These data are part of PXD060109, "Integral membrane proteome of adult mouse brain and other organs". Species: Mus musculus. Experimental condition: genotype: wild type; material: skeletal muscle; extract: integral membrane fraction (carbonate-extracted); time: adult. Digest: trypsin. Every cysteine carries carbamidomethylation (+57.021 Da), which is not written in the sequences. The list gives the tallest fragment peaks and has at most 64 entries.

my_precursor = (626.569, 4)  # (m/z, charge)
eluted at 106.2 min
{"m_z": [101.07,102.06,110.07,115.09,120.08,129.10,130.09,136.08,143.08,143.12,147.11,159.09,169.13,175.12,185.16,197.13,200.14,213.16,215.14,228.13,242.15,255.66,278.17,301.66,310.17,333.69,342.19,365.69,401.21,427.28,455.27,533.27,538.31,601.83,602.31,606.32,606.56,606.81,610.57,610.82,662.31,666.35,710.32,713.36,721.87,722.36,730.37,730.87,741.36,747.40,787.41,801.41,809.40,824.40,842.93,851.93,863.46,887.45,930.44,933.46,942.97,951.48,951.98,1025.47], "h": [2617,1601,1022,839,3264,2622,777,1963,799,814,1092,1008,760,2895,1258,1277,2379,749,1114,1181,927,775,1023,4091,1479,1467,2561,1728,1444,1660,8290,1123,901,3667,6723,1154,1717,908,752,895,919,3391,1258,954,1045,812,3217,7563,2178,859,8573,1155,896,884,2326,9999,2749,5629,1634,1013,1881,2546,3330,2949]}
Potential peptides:
* RANLM[Oxidation]QAEIEELRASLEQTER	firm
Modifications: oxidation on M5
Theoretical neutral mass: 2502.2496 Da
Cleavages seen: 13 of 20
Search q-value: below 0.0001
Protein: Myosin-4 (Myh4, Q5SX39)
Position in protein: 1681-1701
Organism: Mus musculus
Residues the ladder does not order: R1-N3, L12-R13, A14-L16, Q18-E20
Labelled peaks:
175.12: y1+
533.27: y4+
662.31: y5+
933.46: y8+
601.83: y10++
666.35: y11++
730.87: y12++
787.41: y13++
851.93: y14++
887.45: y15++
951.48: y16++
342.19: b3+
455.27: b4+
602.31: b5+
301.66: b5++
730.37: b6+
365.69: b6++
801.41: b7+
401.21: b7++
930.44: b8+
721.87: y12-H2O++
722.36: y12-NH3++
842.93: y14-H2O++
942.97: y16-NH3++
427.28: a4+
610.57: prec-CH4SO++++
200.14: int. NL-CO
228.13: int. NL
101.07: imm. Q
102.06: imm. E
951.98: y16++ iso1